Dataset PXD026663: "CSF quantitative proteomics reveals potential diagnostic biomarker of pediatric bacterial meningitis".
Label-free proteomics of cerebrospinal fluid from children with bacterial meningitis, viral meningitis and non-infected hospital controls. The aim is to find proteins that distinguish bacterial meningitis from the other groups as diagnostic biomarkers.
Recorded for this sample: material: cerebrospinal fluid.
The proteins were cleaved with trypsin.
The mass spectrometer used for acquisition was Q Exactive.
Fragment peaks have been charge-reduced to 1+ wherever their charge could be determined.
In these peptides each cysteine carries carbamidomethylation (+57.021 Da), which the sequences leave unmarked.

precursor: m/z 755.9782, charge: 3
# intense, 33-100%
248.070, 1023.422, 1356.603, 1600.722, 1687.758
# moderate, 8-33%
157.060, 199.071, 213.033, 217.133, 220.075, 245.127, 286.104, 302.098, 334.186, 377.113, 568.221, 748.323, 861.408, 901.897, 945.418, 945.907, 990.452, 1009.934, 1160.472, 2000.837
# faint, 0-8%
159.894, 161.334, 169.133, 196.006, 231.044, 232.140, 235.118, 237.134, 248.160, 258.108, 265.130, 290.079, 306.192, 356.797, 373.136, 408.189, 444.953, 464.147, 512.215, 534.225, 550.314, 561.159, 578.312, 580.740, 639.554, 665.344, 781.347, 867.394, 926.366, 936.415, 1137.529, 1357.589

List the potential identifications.
* SCESN(+0.98)SPFPVHPGTAECCTK - 98%

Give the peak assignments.
ion	m/z
internal-PF-CO	217.133
a2	220.075
internal-HP	235.118
internal-VH	237.134
internal-PF	245.127
b2	248.070
y2	248.160
internal-CE	290.079
internal-PVH	334.186
b3	377.113
y3	408.189
b4	464.147
y9++	512.215
b5-H2O	561.159
y4	568.221
internal-PFPVH	578.312
y10++	580.740
y16++	901.897
y8	926.366
y17-H2O++	936.415
y17++	945.418
y18++	1009.934
y9	1023.422
y10	1160.472
y12	1356.603
y14	1600.722
y15	1687.758
y18-H2O	2000.837

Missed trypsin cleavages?
There are none.

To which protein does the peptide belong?
Vitamin D-binding protein (GC, P02774), residues 95 to 114.

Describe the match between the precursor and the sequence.
The mass error is -0.4 ppm, as the calculated m/z is 755.9785.

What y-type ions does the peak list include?
y2, y3, y4, y8, y9, y10, y12, y14, y15, y16, y17 and y18.